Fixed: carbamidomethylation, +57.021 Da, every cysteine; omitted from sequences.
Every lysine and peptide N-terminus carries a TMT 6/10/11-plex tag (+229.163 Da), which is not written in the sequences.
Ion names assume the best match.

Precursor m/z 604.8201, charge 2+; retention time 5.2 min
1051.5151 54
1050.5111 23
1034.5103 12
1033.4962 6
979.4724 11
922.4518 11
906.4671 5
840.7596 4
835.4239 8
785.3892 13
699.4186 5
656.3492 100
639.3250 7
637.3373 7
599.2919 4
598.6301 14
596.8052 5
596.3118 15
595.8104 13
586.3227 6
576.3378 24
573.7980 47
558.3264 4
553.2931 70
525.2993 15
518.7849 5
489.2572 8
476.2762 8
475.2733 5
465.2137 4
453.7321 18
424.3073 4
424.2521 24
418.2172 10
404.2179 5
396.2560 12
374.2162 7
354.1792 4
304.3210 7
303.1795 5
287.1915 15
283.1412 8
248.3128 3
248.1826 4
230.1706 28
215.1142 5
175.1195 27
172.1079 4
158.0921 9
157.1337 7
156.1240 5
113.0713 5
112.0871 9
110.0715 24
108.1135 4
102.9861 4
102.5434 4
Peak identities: 175.1195: y1 +R, 303.1795: y3 +AG, 374.2162: y4 +A, 656.3492: y7 +PGQ, 785.3892: y8 +E, 922.4518: y9 +H, 287.1915: b1 +G, 424.2521: b2 +H, 553.2931: b3 +E, 835.4239: b6 +PGQ, 418.2172: b6++, 906.4671: b7 +A, 453.7321: b7++, 489.2572: b8++ +A, 1034.5103: b9 +G, 158.0921: y1-NH3, 215.1142: y2-NH3, 639.3250: y7-NH3, 396.2560: a2, 525.2993: a3, 595.8104: p-H2O++, 596.3118: p-NH3++, 283.1412: internal-PGQ, 354.1792: internal-PGQA, 110.0715: H immonium, 112.0871: R-NH3 immonium, 230.1706: whole tag
Call: GHEPGQAAGR
Certainty: very high, 99%
Could also be: nothing close
Elemental formula: C47[13C]4H82N17[15N]O16
Mass error: -0.4 ppm
Matched intensity: 62%
Backbone bonds with an ion: 7 of 9
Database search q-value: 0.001
From protein: Exportin-4 (Xpo4, A0ABK0LER7)
Protein positions: 1063-1072
Organism: Rattus norvegicus
Measured neutral mass: 1207.626 Da
Residues whose order the peaks leave open: P4-Q6

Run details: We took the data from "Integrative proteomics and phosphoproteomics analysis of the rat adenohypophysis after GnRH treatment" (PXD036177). Taxon: Rattus norvegicus. Sample details: material: adenohypophysis; multiplexed conditions: negative control and GnRH (gonadorelin) treated. The proteins were cleaved with trypsin. The fragmentation method was HCD, and the measurements were made on Q Exactive HF.